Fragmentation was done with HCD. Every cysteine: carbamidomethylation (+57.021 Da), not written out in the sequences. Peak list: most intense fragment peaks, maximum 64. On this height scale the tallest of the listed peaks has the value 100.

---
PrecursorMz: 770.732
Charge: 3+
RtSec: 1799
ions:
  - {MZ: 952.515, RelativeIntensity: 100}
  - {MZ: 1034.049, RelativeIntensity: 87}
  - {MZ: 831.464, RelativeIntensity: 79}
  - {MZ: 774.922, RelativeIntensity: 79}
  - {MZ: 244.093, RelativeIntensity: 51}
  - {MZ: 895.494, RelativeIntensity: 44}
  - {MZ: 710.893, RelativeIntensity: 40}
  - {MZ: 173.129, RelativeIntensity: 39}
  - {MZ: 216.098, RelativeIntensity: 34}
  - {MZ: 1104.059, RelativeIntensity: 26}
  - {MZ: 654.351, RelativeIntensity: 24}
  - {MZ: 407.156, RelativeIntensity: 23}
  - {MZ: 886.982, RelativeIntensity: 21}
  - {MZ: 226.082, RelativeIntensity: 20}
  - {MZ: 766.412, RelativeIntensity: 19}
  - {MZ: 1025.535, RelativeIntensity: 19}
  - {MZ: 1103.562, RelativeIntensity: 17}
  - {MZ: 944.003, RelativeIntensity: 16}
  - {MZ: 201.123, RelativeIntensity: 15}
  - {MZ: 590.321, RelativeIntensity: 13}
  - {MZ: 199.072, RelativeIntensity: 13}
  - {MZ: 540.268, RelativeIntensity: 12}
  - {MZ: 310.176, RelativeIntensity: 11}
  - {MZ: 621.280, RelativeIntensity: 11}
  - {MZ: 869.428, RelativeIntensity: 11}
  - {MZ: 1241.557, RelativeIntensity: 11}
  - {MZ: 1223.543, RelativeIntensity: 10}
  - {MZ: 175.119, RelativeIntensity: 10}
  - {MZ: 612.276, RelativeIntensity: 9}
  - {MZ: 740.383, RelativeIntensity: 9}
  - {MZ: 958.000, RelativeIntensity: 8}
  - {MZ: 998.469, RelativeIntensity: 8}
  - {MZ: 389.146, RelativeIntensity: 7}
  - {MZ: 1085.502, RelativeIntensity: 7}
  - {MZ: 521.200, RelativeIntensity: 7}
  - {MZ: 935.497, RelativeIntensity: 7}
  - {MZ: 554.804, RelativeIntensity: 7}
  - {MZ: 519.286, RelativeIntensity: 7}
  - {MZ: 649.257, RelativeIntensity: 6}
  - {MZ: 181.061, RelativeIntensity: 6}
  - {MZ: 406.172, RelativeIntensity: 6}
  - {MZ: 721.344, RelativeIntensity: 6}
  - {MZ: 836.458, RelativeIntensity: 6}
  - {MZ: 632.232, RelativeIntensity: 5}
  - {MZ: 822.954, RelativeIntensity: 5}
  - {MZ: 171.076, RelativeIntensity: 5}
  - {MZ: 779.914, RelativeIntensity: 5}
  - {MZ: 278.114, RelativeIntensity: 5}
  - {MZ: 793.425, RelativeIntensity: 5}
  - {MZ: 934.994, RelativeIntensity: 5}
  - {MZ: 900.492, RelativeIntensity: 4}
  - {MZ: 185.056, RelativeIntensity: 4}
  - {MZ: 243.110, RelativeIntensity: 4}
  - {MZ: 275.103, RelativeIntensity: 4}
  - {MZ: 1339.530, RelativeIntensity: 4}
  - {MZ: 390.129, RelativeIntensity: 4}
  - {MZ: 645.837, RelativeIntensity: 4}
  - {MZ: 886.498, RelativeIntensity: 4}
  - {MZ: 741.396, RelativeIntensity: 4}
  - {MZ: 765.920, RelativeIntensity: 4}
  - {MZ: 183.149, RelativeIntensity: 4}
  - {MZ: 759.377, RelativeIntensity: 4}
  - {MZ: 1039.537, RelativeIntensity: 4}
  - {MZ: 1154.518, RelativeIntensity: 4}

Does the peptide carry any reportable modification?
No modifications to list.

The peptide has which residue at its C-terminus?
R, arginine.

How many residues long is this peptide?
The peptide is 19 residues long.

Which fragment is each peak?
175.119,y1
216.098,a2
226.082,b2-H2O
243.110,internal NQ
244.093,b2
278.114,internal YN
389.146,b3-H2O
390.129,b3-NH3
406.172,internal YNQ
407.156,b3
519.286,y8^2
521.200,b4
554.804,y9^2
590.321,y10^2
632.232,b5-NH3
645.837,y11-NH3^2
649.257,b5
654.351,y11^2
710.893,y12^2
765.920,y13-H2O^2
766.412,y13-NH3^2
774.922,y13^2
822.954,y14-NH3^2
831.464,y14^2
886.982,y15-NH3^2
895.494,y15^2
944.003,y16-NH3^2
952.515,y16^2
1025.535,y17-NH3^2
1034.049,y17^2

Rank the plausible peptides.
NEYNQLQLQAAHAQEQIRR
Probability: 0.99

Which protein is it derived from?
Alpha-S1-casein (CSN1S1, P47710), residues 107 to 125.